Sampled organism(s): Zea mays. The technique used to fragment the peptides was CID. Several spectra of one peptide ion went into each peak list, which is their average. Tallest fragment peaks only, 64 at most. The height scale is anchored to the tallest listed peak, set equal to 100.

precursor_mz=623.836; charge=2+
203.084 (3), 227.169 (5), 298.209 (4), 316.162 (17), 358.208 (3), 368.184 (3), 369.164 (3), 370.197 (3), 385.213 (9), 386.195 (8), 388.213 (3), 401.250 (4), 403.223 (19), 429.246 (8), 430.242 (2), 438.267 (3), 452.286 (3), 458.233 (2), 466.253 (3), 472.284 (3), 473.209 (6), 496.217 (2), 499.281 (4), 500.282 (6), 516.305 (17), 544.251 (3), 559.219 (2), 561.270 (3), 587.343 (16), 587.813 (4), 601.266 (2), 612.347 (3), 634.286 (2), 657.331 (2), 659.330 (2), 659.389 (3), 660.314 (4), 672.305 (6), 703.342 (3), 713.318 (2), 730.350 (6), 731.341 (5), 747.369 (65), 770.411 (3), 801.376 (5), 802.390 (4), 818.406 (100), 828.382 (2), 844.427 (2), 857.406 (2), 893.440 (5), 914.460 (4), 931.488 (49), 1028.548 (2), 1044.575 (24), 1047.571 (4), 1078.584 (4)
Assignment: AMLLAC(cam)AIQQK (confidence 0.99)
Modified residues: carbamidomethylation on C6
Monoisotopic mass: 1245.6573 Da
Matched intensity: 84%
Order not fixed by the main ion series: A1-M2, Q9-K11
Annotation:
818.41: y7
747.37: y6
931.49: y8
1044.58: y9
403.22: y3
316.16: b3
516.31: y4
587.34: y5
385.21: y3-H2O
386.20: y3-NH3
429.25: b4
473.21: internal C(cam)AIQ
730.35: y6-NH3
500.28: b5
801.38: y7-NH3
227.17: internal LL
731.34: b7
660.31: b6
298.21: internal LLA
499.28: y4-NH3
914.46: y8-NH3
802.39: y7-NH3 M+1
401.25: a4
703.34: a7
358.21: internal MLL
370.20: internal IQQ
472.28: a5
203.08: b2
458.23: internal LLAC(cam)
844.43: b8
430.24: b4 M+1